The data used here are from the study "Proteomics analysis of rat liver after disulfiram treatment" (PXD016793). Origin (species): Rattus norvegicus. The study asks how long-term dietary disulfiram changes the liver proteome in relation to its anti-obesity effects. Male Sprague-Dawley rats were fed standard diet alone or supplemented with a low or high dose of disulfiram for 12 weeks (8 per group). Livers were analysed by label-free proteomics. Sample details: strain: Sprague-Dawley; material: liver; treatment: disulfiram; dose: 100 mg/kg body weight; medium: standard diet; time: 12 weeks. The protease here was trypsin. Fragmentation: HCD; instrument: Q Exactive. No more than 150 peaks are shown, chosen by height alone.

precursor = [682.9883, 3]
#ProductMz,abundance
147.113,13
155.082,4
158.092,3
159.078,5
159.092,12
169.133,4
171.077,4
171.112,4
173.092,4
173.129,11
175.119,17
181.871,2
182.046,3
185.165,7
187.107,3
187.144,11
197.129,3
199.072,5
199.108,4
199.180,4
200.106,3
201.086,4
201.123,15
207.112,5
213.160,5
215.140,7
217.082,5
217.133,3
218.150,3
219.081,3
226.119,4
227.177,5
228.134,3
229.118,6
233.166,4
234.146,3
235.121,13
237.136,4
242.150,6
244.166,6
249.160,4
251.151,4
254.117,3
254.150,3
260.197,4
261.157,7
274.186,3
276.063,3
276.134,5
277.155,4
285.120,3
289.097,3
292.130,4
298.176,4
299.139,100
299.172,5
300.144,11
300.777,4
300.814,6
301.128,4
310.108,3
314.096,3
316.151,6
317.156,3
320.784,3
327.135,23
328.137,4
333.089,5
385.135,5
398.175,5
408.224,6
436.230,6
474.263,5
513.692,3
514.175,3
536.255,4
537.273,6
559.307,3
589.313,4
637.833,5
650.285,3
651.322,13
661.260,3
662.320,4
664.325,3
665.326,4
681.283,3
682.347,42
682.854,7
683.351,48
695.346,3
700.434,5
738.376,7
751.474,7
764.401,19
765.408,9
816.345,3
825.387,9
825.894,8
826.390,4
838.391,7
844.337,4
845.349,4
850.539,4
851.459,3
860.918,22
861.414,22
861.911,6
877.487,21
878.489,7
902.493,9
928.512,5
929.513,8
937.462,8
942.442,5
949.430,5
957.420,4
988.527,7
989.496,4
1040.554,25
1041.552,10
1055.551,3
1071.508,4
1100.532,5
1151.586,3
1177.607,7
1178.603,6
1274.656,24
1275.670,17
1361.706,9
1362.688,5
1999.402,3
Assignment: YYAGAC(cam)SPHYILNTNFR (confident, 99%)
Mods: carbamidomethylation on C6
Elemental formula: C93H131N25O26S
Monoisotopic mass: 2045.9418 Da
Cleavages seen: 13 of 16
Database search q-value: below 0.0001
Protein: Complement component C8 beta chain (C8b, P55314)
Measured neutral mass: 2045.943 Da
Order not shown by the fragments: G4-C6, N15-F16
Ions assigned: y1 175.12 | y3 436.23 | y4 537.27 | y5 651.32 | y6 764.40 | y7 877.49 | y8 1040.55 | y9 1177.61 | y9^2+ 589.31 | y10 1274.66 | y10^2+ 637.83 | y11 1361.71 | y14^2+ 825.39 | y15^2+ 860.92 | y16^2+ 942.44 | b2 327.14 | b3 398.18 | y1-NH3 158.09 | a2 299.14 | int IL-CO 199.18 | int IL 227.18 | int LN 228.13 | int YI-CO 249.16 | int YI 277.16 | int GAC(cam) 289.10 | int YAG 292.13 | int HY 301.13 | a2 13C 300.14 | b2 13C 328.14 | y6 13C 765.41 | y14^2+ 13C 825.89 | y14^2+ 13C2 826.39 | y15^2+ 13C 861.41 | y15^2+ 13C2 861.91 | y7 13C 878.49 | y8 13C 1041.55 | y9 13C 1178.60 | y10 13C 1275.67